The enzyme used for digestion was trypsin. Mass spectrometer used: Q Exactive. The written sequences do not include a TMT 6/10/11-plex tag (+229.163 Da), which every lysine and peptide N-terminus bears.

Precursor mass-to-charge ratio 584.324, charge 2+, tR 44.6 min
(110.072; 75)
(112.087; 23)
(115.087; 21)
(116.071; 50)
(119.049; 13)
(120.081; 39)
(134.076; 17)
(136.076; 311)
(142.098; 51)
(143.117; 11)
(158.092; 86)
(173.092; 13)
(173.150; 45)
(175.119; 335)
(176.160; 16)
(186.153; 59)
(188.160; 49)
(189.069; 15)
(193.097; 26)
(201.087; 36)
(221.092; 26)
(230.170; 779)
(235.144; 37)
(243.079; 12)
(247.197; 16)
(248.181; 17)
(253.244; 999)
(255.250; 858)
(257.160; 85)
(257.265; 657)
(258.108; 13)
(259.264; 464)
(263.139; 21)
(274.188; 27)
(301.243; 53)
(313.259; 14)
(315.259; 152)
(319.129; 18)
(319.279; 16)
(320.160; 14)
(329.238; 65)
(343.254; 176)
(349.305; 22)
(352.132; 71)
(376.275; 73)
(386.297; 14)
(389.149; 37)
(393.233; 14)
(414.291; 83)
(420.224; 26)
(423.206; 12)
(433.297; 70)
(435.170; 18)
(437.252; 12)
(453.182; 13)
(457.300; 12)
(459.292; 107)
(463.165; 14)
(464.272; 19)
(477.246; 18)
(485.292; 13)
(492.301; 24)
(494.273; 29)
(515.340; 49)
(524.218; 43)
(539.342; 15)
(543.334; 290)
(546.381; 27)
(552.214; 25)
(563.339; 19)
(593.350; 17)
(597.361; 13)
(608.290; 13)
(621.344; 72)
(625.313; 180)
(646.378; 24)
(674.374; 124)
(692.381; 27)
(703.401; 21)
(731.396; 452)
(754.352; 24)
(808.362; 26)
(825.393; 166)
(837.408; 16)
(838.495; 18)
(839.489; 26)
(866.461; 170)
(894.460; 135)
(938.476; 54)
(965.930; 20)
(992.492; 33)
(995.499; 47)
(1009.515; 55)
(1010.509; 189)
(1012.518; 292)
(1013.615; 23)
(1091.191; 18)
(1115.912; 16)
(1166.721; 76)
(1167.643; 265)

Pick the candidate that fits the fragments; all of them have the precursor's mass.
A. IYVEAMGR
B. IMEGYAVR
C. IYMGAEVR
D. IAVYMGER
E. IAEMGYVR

It's E: IAEMGYVR.

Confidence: confident
Peaks accounted for: 175.119 is y1+; 274.188 is y2+; 437.252 is y3+; 494.273 is y4+; 625.313 is y5+; 754.352 is y6+; 825.393 is y7+; 343.254 is b1+; 414.291 is b2+; 543.334 is b3+; 674.374 is b4+; 731.396 is b5+; 894.460 is b6+; 158.092 is y1-NH3+; 257.160 is y2-NH3+; 420.224 is y3-NH3+; 477.246 is y4-NH3+; 608.290 is y5-NH3+; 808.362 is y7-NH3+; 315.259 is a1+; 386.297 is a2+; 515.340 is a3+; 646.378 is a4+; 703.401 is a5+; 866.461 is a6+; 1167.643 is precursor+; 320.160 is int(GYV); 352.132 is int(MGY); 389.149 is int(AEMG); 112.087 is imm. R-NH3; 136.076 is imm. Y; 230.170 is cleaved tag